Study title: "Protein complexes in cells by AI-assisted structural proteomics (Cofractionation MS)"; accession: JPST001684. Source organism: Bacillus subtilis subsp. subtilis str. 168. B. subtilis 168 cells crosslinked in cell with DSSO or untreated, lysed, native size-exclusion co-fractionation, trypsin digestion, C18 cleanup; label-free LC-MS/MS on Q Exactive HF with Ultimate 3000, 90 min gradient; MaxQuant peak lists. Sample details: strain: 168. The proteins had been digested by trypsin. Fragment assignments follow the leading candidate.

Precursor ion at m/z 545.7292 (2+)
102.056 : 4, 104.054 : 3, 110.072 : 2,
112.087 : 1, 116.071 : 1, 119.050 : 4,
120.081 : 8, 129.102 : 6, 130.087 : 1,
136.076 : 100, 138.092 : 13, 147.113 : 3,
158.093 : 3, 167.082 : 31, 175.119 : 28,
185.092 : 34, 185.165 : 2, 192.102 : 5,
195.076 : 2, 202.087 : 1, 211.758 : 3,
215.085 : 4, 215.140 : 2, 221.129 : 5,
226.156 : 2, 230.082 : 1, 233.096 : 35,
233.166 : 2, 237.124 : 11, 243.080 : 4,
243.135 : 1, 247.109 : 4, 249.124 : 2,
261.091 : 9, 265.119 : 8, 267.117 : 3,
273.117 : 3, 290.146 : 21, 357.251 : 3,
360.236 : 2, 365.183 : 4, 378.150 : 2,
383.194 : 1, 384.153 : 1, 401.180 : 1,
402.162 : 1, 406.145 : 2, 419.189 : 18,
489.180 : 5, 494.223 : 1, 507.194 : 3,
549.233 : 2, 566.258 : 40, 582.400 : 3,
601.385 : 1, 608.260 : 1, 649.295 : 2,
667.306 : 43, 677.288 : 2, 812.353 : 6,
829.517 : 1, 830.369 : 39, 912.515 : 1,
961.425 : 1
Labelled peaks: 175.119 y1, 290.146 y2, 419.189 y3, 566.258 y4, 667.306 y5, 830.369 y6, 261.091 b2, 158.093 y1-NH3, 273.117 y2-NH3, 401.180 y3-H2O, 402.162 y3-NH3, 549.233 y4-NH3, 649.295 y5-H2O, 812.353 y6-H2O, 243.080 b2-H2O, 406.145 b3-H2O, 507.194 b4-H2O, 102.056 a1, 233.096 a2, 221.129 internal TF-CO, 237.124 internal YT-CO, 247.109 internal YT-H2O, 249.124 internal TF, 265.119 internal YT, 104.054 imm. M, 112.087 imm. R-NH3, 120.081 imm. F, 136.076 imm. Y
Ranked matches:
#1 EMYTFEDR: 99%
Formula: C47H67N11O17S
Calculated monoisotopic mass: 1089.4437 Da
Precursor error: +0.1 ppm
Backbone bonds with an ion: 6 of 7
Observed mass: 1089.444 Da
Residues whose order the peaks leave open: E1-M2